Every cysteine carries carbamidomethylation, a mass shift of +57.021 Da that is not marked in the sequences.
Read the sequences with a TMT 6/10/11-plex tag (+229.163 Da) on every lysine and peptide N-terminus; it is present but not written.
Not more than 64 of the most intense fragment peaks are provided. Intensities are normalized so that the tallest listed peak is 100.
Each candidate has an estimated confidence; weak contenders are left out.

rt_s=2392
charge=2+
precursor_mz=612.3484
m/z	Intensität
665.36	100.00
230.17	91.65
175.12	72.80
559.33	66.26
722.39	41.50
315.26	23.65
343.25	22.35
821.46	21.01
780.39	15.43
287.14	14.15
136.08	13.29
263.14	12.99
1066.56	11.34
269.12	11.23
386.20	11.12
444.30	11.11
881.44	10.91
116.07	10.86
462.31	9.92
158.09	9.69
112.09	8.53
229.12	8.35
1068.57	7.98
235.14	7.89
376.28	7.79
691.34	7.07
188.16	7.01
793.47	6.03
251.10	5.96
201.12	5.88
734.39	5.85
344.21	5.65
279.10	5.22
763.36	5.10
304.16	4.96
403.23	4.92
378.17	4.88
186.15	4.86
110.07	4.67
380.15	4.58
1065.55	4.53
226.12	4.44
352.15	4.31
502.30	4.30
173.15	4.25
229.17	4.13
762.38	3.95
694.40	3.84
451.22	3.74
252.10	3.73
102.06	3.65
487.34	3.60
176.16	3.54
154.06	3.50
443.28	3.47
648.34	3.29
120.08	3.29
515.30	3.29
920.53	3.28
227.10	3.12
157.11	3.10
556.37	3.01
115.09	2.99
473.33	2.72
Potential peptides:
1. ITN(deam)YVVER, probability 99%
Modified residues: deamidation on N3 | Formula: C52[13C]4H91N12[15N]O17 | Explained intensity: 80% | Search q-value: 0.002 | From protein: Titin (Ttn, A2ASS6) | Observed mass: 1222.682 Da | Order not shown by the fragments: none
Peak assignments: 102.06 is immonium E | 112.09 is immonium R-NH3 | 136.08 is immonium Y | 157.11 is y1-H2O | 158.09 is y1-NH3 | 175.12 is y1 | 201.12 is int VE-CO | 229.12 is int VE | 230.17 is intact tag | 235.14 is int YV-CO | 251.10 is int N(deam)Y-CO | 263.14 is int YV | 279.10 is int N(deam)Y | 287.14 is y2-NH3 | 304.16 is y2 | 315.26 is a1 | 343.25 is b1 | 378.17 is int N(deam)YV | 380.15 is int TN(deam)Y | 386.20 is y3-NH3 | 403.23 is y3 | 444.30 is b2 | 502.30 is y4 | 559.33 is b3 | 648.34 is y5-NH3 | 665.36 is y5 | 694.40 is a4 | 722.39 is b4 | 762.38 is y6-H2O | 763.36 is y6-NH3 | 780.39 is y6 | 793.47 is a5 | 821.46 is b5 | 881.44 is y7 | 920.53 is b6

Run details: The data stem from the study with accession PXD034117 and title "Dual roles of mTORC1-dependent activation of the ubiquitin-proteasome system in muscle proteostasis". The sample analysed here came from Mus musculus. The digestion used trypsin. Instrument = Q Exactive HF.